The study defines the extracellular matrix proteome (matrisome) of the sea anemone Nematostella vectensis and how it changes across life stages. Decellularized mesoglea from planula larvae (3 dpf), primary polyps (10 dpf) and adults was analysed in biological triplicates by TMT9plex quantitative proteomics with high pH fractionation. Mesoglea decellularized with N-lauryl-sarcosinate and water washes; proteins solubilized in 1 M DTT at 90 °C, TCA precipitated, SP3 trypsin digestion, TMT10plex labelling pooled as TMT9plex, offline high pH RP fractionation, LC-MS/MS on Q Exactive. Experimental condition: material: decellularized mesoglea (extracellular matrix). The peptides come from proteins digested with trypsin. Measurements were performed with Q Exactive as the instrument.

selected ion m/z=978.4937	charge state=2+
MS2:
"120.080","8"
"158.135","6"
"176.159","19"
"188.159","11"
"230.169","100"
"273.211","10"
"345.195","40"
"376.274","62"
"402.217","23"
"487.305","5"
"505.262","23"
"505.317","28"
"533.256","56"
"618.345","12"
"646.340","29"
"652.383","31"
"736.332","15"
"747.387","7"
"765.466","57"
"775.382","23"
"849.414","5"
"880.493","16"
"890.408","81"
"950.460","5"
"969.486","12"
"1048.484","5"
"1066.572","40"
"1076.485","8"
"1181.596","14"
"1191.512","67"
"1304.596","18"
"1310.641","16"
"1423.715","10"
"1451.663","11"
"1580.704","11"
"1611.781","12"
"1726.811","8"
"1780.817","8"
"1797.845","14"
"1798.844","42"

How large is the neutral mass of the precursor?
Multiplying (m/z − 1.00728) by 2 gives a neutral mass of 1954.973 Da.

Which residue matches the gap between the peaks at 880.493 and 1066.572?
The residue mass of tryptophan (W) is 186.079, which matches the gap of 186.079.

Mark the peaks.
m/z 230.169: tag ion
m/z 890.408: b6
m/z 1191.512: b8
m/z 376.274: y1
m/z 765.466: y4
m/z 533.256: b3
m/z 1066.572: y6
m/z 345.195: b1
m/z 652.383: y3
m/z 646.340: b4
m/z 505.317: y2
m/z 505.262: a3
m/z 775.382: b5
m/z 402.217: b2
m/z 1304.596: b9
m/z 1310.641: y8
m/z 880.493: y5
m/z 1181.596: y7
m/z 618.345: a4
m/z 969.486: precursor-H2O^2
m/z 1611.781: y11
m/z 1580.704: b11
m/z 1451.663: b10
m/z 1423.715: y9
m/z 120.080: immonium F
m/z 1076.485: b7
m/z 747.387: a5
m/z 487.305: y2-H2O

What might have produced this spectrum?
[TMT6plex]-DGMIEDWDLFEK[TMT6plex], secure, 99%

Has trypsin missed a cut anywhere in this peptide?
None present.